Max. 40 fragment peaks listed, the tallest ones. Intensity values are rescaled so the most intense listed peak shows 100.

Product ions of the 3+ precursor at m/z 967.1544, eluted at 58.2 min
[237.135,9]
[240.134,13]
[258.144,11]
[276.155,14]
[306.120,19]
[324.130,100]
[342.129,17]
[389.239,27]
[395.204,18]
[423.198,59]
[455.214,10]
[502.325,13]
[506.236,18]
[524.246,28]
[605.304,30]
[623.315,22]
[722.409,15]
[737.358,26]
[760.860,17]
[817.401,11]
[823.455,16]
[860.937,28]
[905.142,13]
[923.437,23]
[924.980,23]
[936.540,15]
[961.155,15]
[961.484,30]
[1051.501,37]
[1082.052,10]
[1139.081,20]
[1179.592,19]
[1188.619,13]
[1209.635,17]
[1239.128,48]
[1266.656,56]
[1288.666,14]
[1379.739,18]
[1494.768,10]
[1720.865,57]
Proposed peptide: ADHVTVNWQKPEDIGGTDLTGYILEK
Est. probability: 99%
Molecular formula: C129H199N33O43 | Mass error: +0.5 ppm | Intensity explained: 96% | Cleavages seen: 18 of 25 | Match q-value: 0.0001 | Organism: Psylliodes chrysocephalus | Precursor neutral mass: 2898.441 Da | Residues the ladder does not order: A1-H3, P11-E12, G16-D18, G21-Y22, E25-K26
Annotated peaks: 237.135 = int HV, 258.144 = y2-H2O+, 276.155 = y2+, 306.120 = b3-H2O+, 324.130 = b3+, 342.129 = int PED, 389.239 = y3+, 395.204 = a4+, 423.198 = b4+, 455.214 = int PEDI, 502.325 = y4+, 506.236 = b5-H2O+, 524.246 = b5+, 605.304 = b6-H2O+, 623.315 = b6+, 722.409 = y6+, 737.358 = b7+, 760.860 = b13++, 817.401 = b14++, 823.455 = y7+, 860.937 = y16++, 923.437 = b8+, 924.980 = y17++, 936.540 = y8+, 961.155 = precursor-H2O+++, 961.484 = precursor-NH3+++, 1051.501 = b9+, 1082.052 = y19++, 1139.081 = y20++, 1179.592 = b10+, 1209.635 = y11+, 1239.128 = y22++, 1266.656 = y12+, 1288.666 = y23++, 1379.739 = y13+, 1494.768 = y14+, 1720.865 = y16+

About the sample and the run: Organism: Psylliodes chrysocephalus. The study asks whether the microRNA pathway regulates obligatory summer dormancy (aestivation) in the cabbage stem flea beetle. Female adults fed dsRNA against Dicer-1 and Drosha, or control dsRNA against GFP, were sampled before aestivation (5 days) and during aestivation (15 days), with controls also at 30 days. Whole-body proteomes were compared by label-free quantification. Conditions of this sample: material: whole body, adult females (pool of 4). The proteins had been digested by trypsin. The measurements used Q Exactive as the mass spectrometer and HCD for fragmentation.